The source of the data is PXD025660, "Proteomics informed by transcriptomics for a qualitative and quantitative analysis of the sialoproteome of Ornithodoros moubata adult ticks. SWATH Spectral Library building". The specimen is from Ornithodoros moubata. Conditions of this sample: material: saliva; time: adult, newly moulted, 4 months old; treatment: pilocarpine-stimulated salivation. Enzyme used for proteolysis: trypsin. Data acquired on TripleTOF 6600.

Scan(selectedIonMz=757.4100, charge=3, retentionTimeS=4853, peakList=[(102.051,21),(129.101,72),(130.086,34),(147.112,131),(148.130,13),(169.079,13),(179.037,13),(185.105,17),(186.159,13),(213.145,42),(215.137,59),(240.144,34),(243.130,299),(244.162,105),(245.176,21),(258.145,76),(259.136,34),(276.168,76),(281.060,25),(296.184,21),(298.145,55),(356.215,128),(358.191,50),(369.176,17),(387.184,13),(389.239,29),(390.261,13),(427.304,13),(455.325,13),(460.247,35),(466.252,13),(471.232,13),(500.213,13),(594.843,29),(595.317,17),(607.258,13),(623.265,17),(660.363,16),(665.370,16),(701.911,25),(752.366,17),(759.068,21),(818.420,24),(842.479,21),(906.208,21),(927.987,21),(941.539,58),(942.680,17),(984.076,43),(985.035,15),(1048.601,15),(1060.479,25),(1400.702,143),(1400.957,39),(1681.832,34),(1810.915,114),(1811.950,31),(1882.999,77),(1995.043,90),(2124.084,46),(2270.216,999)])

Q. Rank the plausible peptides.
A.
1. SNRPTVYLTRPDIPAEALEK, 99%

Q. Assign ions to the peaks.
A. 2270.22 p | 1400.70 b12 | 147.11 y1 | 1810.92 b16 | 1995.04 b18 | 258.15 y2-H2O | 129.10 y1-H2O | 358.19 b3 | 2124.08 b19 | 130.09 y1-NH3 | 259.14 y2-NH3 | 389.24 y3 | 594.84 b10 2+ | 818.42 b7 | 369.18 internal PAEA | 660.36 y6 | 466.25 b8 2+

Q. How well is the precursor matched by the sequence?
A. Against the calculated m/z of 757.4095, the error is +0.7 ppm.